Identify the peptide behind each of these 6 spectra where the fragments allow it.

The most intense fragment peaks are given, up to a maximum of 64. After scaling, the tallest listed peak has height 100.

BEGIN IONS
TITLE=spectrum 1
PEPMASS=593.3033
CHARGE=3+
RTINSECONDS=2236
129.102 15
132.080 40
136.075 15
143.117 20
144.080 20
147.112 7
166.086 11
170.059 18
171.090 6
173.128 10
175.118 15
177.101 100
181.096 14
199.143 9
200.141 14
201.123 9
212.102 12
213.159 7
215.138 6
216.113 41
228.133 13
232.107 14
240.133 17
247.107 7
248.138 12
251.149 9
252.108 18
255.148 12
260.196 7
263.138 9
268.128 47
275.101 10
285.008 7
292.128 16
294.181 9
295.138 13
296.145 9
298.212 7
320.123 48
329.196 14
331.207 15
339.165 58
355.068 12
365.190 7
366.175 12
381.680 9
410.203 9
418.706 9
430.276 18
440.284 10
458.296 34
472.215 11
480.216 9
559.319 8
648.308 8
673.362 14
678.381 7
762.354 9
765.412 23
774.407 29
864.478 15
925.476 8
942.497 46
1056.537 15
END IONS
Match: [+57.0215]-WIDIHNPATNEVVGR, 0.70; none of these, 0.30
Fragment matches: {"y1": 175.118, "a1": 216.113, "a2": 329.196, "y3": 331.207, "int. IHN": 365.190, "int. DIH": 366.175, "b6²⁺": 418.706, "y4": 430.276, "b3": 472.215, "int. DIHN": 480.216, "y5": 559.319, "y6": 673.362, "y7": 774.407, "y9-NH3": 925.476, "y9": 942.497, "y10": 1056.537}

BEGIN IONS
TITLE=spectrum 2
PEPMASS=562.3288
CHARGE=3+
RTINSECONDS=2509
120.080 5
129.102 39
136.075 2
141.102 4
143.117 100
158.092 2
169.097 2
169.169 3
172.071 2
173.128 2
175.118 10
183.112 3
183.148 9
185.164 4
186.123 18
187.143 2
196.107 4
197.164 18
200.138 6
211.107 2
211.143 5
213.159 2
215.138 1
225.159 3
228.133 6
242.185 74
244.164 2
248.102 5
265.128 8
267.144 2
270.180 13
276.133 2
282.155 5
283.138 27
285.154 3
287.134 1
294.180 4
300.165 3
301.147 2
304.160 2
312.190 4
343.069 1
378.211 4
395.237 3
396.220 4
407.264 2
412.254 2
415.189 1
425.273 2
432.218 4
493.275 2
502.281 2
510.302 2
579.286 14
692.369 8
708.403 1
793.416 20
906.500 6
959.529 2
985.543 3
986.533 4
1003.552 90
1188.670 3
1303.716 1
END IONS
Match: [+57.0215]-LVINGKPITIFQER, 0.75; none of these, 0.25
Fragment matches: {"Imm-F": 120.080, "a1": 143.117, "y1-NH3": 158.092, "int. NG": 172.071, "y1": 175.118, "int. PI-CO": 183.148, "int. VI-CO": 185.164, "int. GK": 186.123, "int. IT-CO": 187.143, "int. IN-CO": 200.138, "int. PI": 211.143, "int. VI": 213.159, "int. IT": 215.138, "int. IN": 228.133, "a2": 242.185, "b2": 270.180, "int. FQ": 276.133, "int. ING": 285.154, "y2-NH3": 287.134, "int. PIT-H2O": 294.180, "int. NGK": 300.165, "y2": 304.160, "int. PIT": 312.190, "y3-NH3": 415.189, "int. PITI": 425.273, "y3": 432.218, "y8-H2O²⁺": 493.275, "y8²⁺": 502.281, "y4": 579.286, "y5": 692.369, "y12²⁺": 708.403, "y6": 793.416, "y7": 906.500, "y8-H2O": 985.543, "y8-NH3": 986.533, "y8": 1003.552, "y10": 1188.670}

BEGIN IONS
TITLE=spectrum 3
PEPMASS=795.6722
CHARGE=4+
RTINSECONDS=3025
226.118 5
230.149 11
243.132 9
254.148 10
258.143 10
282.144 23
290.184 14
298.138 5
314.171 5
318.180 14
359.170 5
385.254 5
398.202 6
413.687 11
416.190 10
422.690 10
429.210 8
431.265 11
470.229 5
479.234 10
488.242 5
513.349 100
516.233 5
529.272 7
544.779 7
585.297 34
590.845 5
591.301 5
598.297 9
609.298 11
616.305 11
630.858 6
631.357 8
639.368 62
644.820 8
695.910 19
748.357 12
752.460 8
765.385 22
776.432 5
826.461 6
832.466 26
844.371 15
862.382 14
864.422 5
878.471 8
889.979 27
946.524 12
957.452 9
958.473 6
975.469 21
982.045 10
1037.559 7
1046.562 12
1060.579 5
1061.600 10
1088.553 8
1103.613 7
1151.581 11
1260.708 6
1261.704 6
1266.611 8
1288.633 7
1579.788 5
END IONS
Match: no reliable match

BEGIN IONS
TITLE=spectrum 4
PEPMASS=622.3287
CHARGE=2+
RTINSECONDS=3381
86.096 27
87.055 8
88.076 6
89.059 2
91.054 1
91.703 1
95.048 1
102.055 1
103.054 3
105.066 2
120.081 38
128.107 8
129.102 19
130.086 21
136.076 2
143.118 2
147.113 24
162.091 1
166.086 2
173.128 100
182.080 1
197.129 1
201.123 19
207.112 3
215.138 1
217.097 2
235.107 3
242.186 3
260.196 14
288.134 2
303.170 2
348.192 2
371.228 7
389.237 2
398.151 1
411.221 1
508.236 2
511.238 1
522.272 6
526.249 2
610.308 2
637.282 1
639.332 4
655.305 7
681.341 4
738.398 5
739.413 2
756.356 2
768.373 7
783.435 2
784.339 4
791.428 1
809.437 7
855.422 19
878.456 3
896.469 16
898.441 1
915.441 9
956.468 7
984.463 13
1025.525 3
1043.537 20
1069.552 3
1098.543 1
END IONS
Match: SIFSAVLDELK with a sodium ion in place of a proton (+21.982 Da); the site is not settled, 0.90
Fragment matches: {"Imm-L/I": 86.096, "Imm-E": 102.055, "Imm-F": 120.081, "y1-H2O": 129.102, "y1-NH3": 130.086, "y1": 147.113, "a2": 173.128, "b2": 201.123, "int. FS-CO": 207.112, "int. FS-H2O": 217.097, "int. FS": 235.107, "y2-H2O": 242.186, "y2": 260.196, "b3": 348.192, "y3-H2O": 371.228, "y3": 389.237, "y4-H2O": 508.236, "y9²⁺": 522.272, "y4": 526.249, "y5": 639.332, "y6": 738.398, "y7-H2O": 791.428, "y7": 809.437, "b8": 855.422, "y8-H2O": 878.456, "y8": 896.469, "a9": 956.468, "b9": 984.463, "y9-H2O": 1025.525, "y9": 1043.537}

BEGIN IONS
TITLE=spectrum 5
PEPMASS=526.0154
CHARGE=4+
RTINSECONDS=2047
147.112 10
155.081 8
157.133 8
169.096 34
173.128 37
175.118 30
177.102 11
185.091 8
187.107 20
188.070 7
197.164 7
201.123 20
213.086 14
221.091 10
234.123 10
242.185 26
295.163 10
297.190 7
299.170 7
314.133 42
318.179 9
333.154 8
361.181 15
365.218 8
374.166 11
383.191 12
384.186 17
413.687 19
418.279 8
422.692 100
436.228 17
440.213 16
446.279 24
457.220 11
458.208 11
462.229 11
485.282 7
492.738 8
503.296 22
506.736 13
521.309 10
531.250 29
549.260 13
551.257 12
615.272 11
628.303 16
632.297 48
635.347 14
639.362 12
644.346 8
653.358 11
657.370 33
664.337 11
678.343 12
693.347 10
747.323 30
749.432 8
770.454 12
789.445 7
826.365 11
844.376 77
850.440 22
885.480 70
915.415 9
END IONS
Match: unknown

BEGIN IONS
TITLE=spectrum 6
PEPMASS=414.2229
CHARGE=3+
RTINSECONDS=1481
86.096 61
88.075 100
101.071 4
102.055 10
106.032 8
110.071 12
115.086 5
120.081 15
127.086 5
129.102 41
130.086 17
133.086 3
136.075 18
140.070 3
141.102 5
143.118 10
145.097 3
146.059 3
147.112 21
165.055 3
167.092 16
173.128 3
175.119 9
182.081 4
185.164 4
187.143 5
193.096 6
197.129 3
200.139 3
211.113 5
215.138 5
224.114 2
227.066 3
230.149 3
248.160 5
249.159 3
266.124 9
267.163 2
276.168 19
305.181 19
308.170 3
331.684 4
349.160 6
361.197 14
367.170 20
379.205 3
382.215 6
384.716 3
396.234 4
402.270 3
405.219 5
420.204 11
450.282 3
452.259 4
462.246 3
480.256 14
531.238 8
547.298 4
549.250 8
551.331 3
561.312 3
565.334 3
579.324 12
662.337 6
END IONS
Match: [+57.0215]-TAHIVLEDGTK, 0.45; TAH[+57.0215]IVLEDGTK, 0.25; none of these, 0.30
Same sequence; the site is what is uncertain.
Fragment matches for the first candidate: {"Imm-L/I": 86.096, "Imm-E": 102.055, "Imm-H": 110.071, "y1-H2O": 129.102, "y1-NH3": 130.086, "y1": 147.112, "y2-H2O": 230.149, "y2": 248.160, "y5-H2O²⁺": 266.124, "y3": 305.181, "b3-H2O": 349.160, "b3": 367.170, "y4": 420.204, "a4": 452.259, "b4-H2O": 462.246, "b4": 480.256, "y5-H2O": 531.238, "y5": 549.250, "a5": 551.331, "b5-H2O": 561.312, "b5": 579.324, "y6": 662.337}

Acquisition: The proteins underwent trypsin digestion. Fragmented by HCD.